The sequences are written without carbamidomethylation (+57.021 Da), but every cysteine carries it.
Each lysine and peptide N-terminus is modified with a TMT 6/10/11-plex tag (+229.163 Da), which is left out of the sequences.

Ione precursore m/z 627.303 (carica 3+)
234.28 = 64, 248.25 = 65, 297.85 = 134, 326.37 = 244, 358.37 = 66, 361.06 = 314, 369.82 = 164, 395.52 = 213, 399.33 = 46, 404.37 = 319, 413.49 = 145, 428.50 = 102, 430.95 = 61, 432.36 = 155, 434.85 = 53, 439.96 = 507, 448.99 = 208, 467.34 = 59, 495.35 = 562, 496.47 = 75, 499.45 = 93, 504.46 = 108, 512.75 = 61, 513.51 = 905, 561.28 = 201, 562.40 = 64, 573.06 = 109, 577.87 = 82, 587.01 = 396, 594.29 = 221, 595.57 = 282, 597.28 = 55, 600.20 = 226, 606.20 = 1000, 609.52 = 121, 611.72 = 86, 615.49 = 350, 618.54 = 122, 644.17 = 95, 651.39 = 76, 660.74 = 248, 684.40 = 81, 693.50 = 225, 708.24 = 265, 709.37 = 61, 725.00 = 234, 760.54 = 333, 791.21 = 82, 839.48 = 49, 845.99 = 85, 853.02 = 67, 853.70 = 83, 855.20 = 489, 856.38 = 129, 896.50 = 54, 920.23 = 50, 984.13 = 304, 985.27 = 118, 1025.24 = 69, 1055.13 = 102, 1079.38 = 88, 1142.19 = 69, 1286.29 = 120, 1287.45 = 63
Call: QHVGSSAEFM(ox)EAWR [firm]
Calculated monoisotopic mass: 1878.8886 Da
Share of listed intensity explained: 69%
Cleavages seen: 13 of 13
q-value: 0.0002
Annotated peaks:
- 361.06: y2
- 432.36: y3
- 561.28: y4
- 708.24: y5
- 855.20: y6
- 984.13: y7
- 615.49: y10++
- 1286.29: y11
- 644.17: y11++
- 693.50: y12++
- 358.37: b1
- 495.35: b2
- 248.25: b2++
- 594.29: b3
- 297.85: b3++
- 651.39: b4
- 326.37: b4++
- 369.82: b5++
- 413.49: b6++
- 896.50: b7
- 448.99: b7++
- 513.51: b8++
- 587.01: b9++
- 660.74: b10++
- 725.00: b11++
- 760.54: b12++
- 853.70: b13++
- 684.40: y12-H2O++
- 439.96: b7-H2O++
- 504.46: b8-H2O++
- 577.87: b9-H2O++
- 467.34: a2
- 496.47: b2 iso1
- 562.40: y4 iso1
- 709.37: y5 iso1
- 856.38: y6 iso1
- 985.27: y7 iso1
- 1287.45: y11 iso1

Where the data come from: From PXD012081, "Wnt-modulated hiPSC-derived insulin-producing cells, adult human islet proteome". Species sampled: Homo sapiens. Conditions of this sample: run type: fraction series; material: hiPSC-derived pancreatic endocrine cells and adult pancreatic islets (mixed in TMT pool); extract: basic pH reversed-phase peptide fraction. Digestion of the proteins employed trypsin. Setup: Orbitrap Fusion, CID. Fragments were measured at unit resolution, so match them within 0.5 m/z.